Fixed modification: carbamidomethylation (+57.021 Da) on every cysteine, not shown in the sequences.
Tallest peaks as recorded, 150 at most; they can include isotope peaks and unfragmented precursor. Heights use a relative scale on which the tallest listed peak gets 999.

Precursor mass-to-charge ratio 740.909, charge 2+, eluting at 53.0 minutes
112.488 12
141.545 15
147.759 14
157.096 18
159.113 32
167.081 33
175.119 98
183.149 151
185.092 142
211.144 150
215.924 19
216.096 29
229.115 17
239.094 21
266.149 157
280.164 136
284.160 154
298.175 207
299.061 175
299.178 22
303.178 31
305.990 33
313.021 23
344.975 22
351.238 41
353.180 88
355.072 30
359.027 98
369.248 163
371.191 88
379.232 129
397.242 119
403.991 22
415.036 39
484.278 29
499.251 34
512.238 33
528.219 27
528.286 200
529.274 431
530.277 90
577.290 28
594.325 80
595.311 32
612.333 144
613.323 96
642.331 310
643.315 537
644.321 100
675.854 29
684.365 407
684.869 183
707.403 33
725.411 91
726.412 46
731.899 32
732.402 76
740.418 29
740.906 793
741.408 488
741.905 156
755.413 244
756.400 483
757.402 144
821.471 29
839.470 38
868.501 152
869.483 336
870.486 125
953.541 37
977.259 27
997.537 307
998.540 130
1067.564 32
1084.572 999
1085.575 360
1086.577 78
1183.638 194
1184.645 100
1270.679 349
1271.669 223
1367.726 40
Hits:
#1 LPSVSQLINPQ(deam)QR, moderate
#2 LPSVSQLIN(deam)PQQR, very low
#3 LPSVSQLINPQQ(deam)R, very low
The site of the modification is ambiguous.
Protein match: Tumor protein 63 (TP63, Q9H3D4); Position in protein: 475-487; Measured neutral mass: 1479.803 Da
Fragment matches (best match):
| m/z | ion |
|---|---|
| 175.119 | y1 |
| 303.178 | y2 |
| 529.274 | y4 |
| 643.315 | y5 |
| 756.400 | y6 |
| 869.483 | y7 |
| 997.537 | y8 |
| 1084.572 | y9 |
| 1183.638 | y10 |
| 1270.679 | y11 |
| 1367.726 | y12 |
| 684.365 | y12²⁺ |
| 211.144 | b2 |
| 298.175 | b3 |
| 397.242 | b4 |
| 484.278 | b5 |
| 612.333 | b6 |
| 725.411 | b7 |
| 675.854 | y12-NH3²⁺ |
| 280.164 | b3-H2O |
| 379.232 | b4-H2O |
| 594.325 | b6-H2O |
| 595.311 | b6-NH3 |
| 707.403 | b7-H2O |
| 821.471 | b8-NH3 |
| 183.149 | a2 |
| 369.248 | a4 |
| 731.899 | p-H2O²⁺ |
| 732.402 | p-NH3²⁺ |
| 740.906 | p²⁺ |
| 157.096 | internal PS-CO |
| 167.081 | internal PS-H2O |
| 185.092 | internal PS |
| 216.096 | internal SQ |
| 266.149 | internal PSV-H2O |
| 284.160 | internal PSV |
| 371.191 | internal PSVS |
| 499.251 | internal PSVSQ |
| 299.178 | b3 M+1 |
| 530.277 | y4 M+1 |
| 644.321 | y5 M+1 |
| 684.869 | y12²⁺ M+1 |
| 726.412 | b7 M+1 |
| 741.408 | p²⁺ M+1 |
| 741.905 | p²⁺ M+2 |
| 757.402 | y6 M+1 |
| 870.486 | y7 M+1 |
| 998.540 | y8 M+1 |
| 1085.575 | y9 M+1 |
| 1086.577 | y9 M+2 |
| 1184.645 | y10 M+1 |

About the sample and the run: Organism of origin: Homo sapiens. Protein digestion was performed with trypsin. Precursor fragmentation: HCD.